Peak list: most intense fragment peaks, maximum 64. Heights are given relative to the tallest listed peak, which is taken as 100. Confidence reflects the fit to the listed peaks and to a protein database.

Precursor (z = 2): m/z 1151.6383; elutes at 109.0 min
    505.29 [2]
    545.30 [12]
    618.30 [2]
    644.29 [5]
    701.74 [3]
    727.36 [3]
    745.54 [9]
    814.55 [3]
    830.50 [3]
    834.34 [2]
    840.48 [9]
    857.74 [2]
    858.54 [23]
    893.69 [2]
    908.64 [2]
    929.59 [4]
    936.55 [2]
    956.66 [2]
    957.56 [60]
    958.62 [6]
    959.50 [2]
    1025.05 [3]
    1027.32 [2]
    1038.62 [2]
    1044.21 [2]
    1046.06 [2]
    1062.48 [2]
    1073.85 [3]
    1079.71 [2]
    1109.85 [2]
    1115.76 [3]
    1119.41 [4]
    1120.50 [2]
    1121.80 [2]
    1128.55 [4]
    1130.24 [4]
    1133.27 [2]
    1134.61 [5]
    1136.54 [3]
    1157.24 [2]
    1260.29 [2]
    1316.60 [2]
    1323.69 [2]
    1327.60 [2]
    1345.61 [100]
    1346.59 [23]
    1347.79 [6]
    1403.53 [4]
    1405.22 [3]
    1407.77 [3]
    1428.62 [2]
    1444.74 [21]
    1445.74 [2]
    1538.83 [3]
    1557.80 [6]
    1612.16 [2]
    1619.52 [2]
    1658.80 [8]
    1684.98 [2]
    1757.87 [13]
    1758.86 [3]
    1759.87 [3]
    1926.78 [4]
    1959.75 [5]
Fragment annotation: 505.29: y2 | 618.30: y3 | 834.34: y5 | 1062.48: y6 | 1345.61: y9 | 1444.74: y10 | 1557.80: y11 | 1658.80: y12 | 1757.87: y13 | 545.30: b3 | 644.29: b4 | 745.54: b5 | 858.54: b6 | 957.56: b7 | 1327.60: y9-H2O | 727.36: b5-H2O | 840.48: b6-H2O | 830.50: a6 | 929.59: a7 | 958.62: b7 13C | 1346.59: y9 13C | 1445.74: y10 13C | 1758.86: y13 13C
Leading candidate: (+229.16)-LSDVTLVPVSC(+125.05)SELEK(+229.16), probability 0.99
PTMs: a TMT 6/10/11-plex tag on the N-terminus, N-ethylmaleimide on C11 and a TMT 6/10/11-plex tag on K16
Chemical formula: C96[13C]8H174N20[15N]2O33S
Theoretical neutral mass: 2301.2543 Da
Intensity explained: 74%
Backbone bonds with an ion: 9 of 15
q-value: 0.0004
From protein: Putative hydrolase DDAH2 (Ddah2, Q99LD8)
Position in protein: 252-267
Observed mass: 2301.262 Da
Residues whose order the peaks leave open: L1-D3, P8-S10, S12-E13, E15-K16

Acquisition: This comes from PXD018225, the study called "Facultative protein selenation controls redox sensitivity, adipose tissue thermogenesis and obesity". This one is from Mus musculus. The digesting enzyme was trypsin. Recorded with CID fragmentation (instrument: LTQ Orbitrap Velos). MS2 resolution: low (0.5 m/z tolerance).